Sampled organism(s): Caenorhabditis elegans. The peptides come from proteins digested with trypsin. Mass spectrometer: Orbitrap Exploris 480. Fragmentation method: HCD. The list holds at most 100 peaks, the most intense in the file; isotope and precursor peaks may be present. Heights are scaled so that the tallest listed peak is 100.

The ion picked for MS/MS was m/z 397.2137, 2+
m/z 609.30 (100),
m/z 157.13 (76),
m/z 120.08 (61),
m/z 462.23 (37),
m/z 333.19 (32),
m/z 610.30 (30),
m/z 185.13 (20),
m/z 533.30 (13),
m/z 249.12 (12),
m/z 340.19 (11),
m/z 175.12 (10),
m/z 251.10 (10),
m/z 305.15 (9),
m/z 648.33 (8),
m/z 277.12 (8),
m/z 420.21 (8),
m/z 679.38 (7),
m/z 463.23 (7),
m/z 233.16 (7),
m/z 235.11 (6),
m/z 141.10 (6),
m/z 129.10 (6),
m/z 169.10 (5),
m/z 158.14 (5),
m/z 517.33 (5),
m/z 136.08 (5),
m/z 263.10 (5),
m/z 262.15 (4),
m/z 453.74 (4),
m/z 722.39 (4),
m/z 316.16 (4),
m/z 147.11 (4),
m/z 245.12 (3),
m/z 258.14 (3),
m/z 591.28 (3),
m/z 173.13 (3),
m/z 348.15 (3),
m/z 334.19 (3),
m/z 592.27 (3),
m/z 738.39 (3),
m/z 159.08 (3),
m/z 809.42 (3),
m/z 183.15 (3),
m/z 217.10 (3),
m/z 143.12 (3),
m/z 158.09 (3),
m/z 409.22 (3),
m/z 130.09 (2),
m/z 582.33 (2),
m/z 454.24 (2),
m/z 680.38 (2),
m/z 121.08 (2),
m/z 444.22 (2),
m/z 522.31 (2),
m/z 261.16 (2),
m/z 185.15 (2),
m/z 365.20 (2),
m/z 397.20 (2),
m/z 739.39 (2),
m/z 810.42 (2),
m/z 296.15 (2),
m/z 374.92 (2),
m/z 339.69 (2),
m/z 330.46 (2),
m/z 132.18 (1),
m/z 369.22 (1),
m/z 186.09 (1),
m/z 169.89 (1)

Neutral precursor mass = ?
M = (m/z − 1.00728) × 2 = 792.413 Da.

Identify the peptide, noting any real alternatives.
ALFEASR - 0.99

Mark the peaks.
Imm-F	120.08
Imm-F isotope	121.08
a(2)+	157.13
y(1)-NH3+	158.09
a(2)+ isotope	158.14
AS internal	159.08
y(1)+	175.12
b(2)+	185.13
LF-CO internal	233.16
y(2)-NH3+	245.12
FE-CO internal	249.12
LF internal	261.16
y(2)+	262.15
FE internal	277.12
y(5)++	305.15
y(3)-NH3+	316.16
y(3)+	333.19
y(3)+ isotope	334.19
FEA internal	348.15
y(4)-H2O+	444.22
y(4)+	462.23
y(4)+ isotope	463.23
y(5)-H2O+	591.28
y(5)-NH3+	592.27
y(5)+	609.30
y(5)+ isotope	610.30
y(6)+	722.39

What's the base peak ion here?
The peak at m/z 609.30 is y(5)+: the last 5 residues (FEASR), charge 1+.

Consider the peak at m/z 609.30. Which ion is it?
That peak, m/z 609.30, is y(5)+: the last 5 residues (FEASR), charge 1+.

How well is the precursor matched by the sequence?
Since the calculated m/z is 397.2138, the error works out to -0.2 ppm.

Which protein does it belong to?
Integrator complex subunit 5 (ints-5, Q9U267), residues 202 to 208.